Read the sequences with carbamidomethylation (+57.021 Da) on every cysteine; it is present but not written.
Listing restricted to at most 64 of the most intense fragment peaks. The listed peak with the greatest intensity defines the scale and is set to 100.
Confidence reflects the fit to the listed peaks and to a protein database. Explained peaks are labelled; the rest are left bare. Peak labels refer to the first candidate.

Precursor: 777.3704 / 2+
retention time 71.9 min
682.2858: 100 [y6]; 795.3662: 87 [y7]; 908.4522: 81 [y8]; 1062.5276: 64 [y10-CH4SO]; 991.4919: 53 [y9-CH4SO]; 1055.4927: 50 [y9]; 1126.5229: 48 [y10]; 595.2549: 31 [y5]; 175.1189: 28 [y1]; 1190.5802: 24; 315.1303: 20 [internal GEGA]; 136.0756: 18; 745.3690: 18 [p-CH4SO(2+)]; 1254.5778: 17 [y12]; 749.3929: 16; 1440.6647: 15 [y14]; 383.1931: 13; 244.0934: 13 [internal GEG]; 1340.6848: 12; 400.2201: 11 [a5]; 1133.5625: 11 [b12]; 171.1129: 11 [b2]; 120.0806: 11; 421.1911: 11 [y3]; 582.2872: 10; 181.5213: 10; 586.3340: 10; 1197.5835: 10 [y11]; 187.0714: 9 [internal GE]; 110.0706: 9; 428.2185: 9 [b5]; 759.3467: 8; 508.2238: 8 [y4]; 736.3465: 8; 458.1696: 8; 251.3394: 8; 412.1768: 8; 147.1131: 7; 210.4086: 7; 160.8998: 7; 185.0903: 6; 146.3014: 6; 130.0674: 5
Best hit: IGEGAAM(+15.99)LLSSSMDR [99%]
Molecular formula: C62H108N18O24S2
Species: Toxoplasma gondii
Observed mass: 1552.726 Da
Stretches of unproven order: M13-D14

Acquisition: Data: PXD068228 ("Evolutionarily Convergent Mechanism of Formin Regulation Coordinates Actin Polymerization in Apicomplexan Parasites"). The sample is from Toxoplasma gondii ME49. Sample conditions: strain: ME49; extract: in-gel tryptic digest. The protein sample was treated with trypsin for digestion. Tandem mass spectra were obtained on Orbitrap Eclipse.